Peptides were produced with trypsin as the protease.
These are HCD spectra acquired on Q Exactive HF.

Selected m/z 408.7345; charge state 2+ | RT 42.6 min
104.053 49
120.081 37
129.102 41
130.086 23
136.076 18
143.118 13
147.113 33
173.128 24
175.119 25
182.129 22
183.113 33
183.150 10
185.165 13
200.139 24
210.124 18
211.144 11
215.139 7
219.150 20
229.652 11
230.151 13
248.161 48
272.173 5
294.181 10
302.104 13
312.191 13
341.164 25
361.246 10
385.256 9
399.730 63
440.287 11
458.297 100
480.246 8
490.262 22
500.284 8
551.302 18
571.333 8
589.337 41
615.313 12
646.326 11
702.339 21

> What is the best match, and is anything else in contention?
QVMPLTK
ID confidence: 0.99

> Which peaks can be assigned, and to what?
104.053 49 imm. M
120.081 37 unknown
129.102 41 y1-H2O
130.086 23 y1-NH3
136.076 18 unknown
143.118 13 unknown
147.113 33 y1
173.128 24 unknown
175.119 25 unknown
182.129 22 unknown
183.113 33 unknown
183.150 10 int PL-CO
185.165 13 unknown
200.139 24 a2
210.124 18 b2-H2O
211.144 11 int PL
215.139 7 int LT
219.150 20 unknown
229.652 11 y4++
230.151 13 y2-H2O
248.161 48 y2
272.173 5 unknown
294.181 10 int PLT-H2O
302.104 13 unknown
312.191 13 int PLT
341.164 25 b3-H2O
361.246 10 y3
385.256 9 unknown
399.730 63 p-H2O++
440.287 11 y4-H2O
458.297 100 y4
480.246 8 unknown
490.262 22 unknown
500.284 8 unknown
551.302 18 b5-H2O
571.333 8 unknown
589.337 41 y5
615.313 12 unknown
646.326 11 unknown
702.339 21 unknown

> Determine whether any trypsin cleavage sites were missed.
None present.

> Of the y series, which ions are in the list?
y1, y2, y3, y4 and y5.

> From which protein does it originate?
Ornithine cyclodeaminase (BSQ49_12325, A0A3Q8CF25, Liquorilactobacillus hordei), residues 158 to 164.